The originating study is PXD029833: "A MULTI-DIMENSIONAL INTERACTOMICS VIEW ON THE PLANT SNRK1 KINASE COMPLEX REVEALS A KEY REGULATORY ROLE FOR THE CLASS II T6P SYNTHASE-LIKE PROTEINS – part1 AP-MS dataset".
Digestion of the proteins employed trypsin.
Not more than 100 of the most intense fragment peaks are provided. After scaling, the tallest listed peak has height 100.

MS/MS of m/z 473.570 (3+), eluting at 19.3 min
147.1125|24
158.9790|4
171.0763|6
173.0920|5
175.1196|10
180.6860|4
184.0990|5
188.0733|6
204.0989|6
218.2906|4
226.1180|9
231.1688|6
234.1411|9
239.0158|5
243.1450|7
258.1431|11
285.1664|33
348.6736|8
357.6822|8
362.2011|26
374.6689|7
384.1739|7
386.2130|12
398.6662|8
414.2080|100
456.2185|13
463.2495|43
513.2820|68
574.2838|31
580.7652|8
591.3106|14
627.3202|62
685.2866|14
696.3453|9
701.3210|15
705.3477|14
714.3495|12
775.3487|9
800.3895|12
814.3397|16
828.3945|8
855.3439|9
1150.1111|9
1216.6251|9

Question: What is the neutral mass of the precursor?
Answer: 1417.688 Da, where the mass equals 3 times (m/z − 1.00728).

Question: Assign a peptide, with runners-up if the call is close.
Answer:
  RQEVNSNQTSQK (confidence 99%)

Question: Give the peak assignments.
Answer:
147.11: y1
362.20: y3
463.25: y4
591.31: y5
705.35: y6
285.17: b2
414.21: b3
513.28: b4
627.32: b5
714.35: b6
357.68: b6++
828.39: b7
258.14: y2-NH3
173.09: y3-NH3++
574.28: y5-NH3
775.35: y7-NH3
696.35: b6-H2O
348.67: b6-H2O++
386.21: a3

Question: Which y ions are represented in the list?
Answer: y1, y3, y4, y5 and y6.